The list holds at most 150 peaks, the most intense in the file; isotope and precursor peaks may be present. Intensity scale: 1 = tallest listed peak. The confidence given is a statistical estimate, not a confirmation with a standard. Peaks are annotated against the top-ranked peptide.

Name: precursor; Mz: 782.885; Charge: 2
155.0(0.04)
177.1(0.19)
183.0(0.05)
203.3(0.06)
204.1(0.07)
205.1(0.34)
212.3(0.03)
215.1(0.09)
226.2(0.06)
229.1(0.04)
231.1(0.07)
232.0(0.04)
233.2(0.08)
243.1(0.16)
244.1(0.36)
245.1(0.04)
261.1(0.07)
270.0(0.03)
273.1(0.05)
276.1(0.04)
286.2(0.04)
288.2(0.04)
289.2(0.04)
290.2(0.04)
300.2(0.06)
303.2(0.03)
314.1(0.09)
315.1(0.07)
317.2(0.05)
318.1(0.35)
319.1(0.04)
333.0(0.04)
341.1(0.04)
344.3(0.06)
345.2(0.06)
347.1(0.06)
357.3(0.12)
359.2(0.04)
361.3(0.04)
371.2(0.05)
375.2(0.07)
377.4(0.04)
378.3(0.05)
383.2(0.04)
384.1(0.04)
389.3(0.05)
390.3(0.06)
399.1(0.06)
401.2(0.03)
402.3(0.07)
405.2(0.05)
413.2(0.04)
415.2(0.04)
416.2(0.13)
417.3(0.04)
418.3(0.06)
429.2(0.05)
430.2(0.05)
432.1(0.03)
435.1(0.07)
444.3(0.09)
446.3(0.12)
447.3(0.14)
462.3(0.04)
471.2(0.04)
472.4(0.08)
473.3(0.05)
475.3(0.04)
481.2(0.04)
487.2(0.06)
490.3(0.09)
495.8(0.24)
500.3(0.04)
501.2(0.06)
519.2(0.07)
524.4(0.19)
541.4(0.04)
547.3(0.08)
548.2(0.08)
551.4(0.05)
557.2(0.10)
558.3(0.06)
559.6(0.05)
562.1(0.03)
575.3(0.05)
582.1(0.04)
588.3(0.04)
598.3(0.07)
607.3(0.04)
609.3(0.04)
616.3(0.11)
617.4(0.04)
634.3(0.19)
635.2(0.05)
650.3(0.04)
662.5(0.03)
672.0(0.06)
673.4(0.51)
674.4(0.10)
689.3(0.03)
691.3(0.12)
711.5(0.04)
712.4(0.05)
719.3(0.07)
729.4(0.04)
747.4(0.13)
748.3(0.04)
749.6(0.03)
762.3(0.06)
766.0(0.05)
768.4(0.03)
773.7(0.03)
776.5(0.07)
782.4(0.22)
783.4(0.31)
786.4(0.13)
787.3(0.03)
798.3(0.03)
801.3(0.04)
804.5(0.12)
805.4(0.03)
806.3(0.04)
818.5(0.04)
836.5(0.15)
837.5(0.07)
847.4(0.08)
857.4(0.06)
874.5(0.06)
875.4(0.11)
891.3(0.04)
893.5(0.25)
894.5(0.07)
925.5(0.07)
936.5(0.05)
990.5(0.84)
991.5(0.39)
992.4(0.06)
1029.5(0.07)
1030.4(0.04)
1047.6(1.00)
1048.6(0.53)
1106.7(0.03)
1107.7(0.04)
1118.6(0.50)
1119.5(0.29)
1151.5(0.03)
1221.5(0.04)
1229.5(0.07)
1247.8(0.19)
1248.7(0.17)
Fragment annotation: [(244.1, "y2 +PK"), (357.3, "y3 +L"), (472.4, "y4 +D"), (616.3, "y6 +GS"), (673.4, "y7 +G"), (836.5, "y8 +Y"), (893.5, "y9 +G"), (990.5, "y10 +P"), (495.8, "y10 2+"), (1047.6, "y11 +G"), (524.4, "y11 2+"), (1118.6, "y12 +A"), (1247.8, "y13 +E"), (205.1, "b2 +GF"), (318.1, "b3 +L"), (447.3, "b4 +E"), (575.3, "b6 +AG"), (729.4, "b8 +PG"), (226.2, "y2-H2O"), (875.4, "y9-H2O"), (1029.5, "y11-H2O"), (300.2, "b3-H2O"), (429.2, "b4-H2O"), (500.3, "b5-H2O"), (557.2, "b6-H2O"), (711.5, "b8-H2O"), (177.1, "a2"), (490.3, "a5"), (617.4, "y6 13C"), (674.4, "y7 13C"), (837.5, "y8 13C"), (894.5, "y9 13C"), (991.5, "y10 13C"), (1030.4, "y11-H2O 13C"), (1048.6, "y11 13C"), (1119.5, "y12 13C"), (1248.7, "y13 13C")]
Sequence: GFLEAGPGYGGSDLPK
How sure: near certain, 99%
Other candidates: nothing close
Elemental formula: C71H105N17O23 | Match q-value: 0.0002 | Precursor neutral mass: 1563.755 Da

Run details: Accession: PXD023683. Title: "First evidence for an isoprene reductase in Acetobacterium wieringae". Conditions of this sample: organism: enrichment culture (Acetobacterium wieringae and Comamonas sp.); material: cells; medium: H2/bicarbonate minimal medium; treatment: isoprene; time: 10 days. enzyme=trypsin. Spectra were recorded on Orbitrap Fusion Lumos using HCD fragmentation. MS2 resolution: low (0.5 m/z tolerance).